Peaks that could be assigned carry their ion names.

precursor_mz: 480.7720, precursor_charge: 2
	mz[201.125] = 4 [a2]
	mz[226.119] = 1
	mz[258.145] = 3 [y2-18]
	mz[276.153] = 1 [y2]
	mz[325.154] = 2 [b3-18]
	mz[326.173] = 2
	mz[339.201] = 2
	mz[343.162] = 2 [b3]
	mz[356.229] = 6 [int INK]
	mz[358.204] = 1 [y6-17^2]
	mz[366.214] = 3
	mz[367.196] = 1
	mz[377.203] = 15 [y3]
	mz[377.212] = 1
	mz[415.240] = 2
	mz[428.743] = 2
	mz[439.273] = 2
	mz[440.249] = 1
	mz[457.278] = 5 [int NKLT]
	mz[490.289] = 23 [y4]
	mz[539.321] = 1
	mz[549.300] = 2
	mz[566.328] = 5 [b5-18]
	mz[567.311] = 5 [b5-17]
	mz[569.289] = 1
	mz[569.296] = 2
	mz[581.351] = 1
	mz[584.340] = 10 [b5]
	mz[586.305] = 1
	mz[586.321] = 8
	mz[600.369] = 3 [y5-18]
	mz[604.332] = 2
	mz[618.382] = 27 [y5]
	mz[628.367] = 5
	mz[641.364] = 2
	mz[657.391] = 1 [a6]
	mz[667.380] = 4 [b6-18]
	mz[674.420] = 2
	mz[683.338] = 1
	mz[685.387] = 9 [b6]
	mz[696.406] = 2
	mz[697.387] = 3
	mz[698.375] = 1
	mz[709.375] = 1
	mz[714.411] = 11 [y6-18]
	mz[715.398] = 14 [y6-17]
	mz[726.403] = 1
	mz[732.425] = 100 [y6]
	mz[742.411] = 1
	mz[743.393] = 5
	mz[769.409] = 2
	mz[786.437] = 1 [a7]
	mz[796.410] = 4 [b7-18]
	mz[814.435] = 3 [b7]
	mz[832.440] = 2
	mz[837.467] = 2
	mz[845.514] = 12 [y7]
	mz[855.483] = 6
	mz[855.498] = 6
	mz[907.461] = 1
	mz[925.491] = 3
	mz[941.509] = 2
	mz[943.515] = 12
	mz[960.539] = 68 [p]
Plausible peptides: {"DINKLTEK": "99%"}
Elemental formula: C41H73N11O15; Monoisotopic mass: 959.5288 Da; Precursor mass error: +0.7 ppm; Matched intensity: 78%; Bonds covered: 7 of 7; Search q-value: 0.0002; Neutral mass: 959.529 Da

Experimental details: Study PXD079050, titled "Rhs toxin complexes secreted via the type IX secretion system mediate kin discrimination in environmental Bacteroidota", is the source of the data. The sample originates from Chryseobacterium nematophagum. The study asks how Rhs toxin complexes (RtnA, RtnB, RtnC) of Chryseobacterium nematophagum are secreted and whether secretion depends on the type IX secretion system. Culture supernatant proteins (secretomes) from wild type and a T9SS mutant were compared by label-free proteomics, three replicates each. Sample conditions: material: culture supernatant (secreted proteins); genotype: wild type; time: overnight culture; extract: TCA precipitation. Peptides were generated by digestion with trypsin. The measurements were made on timsTOF HT.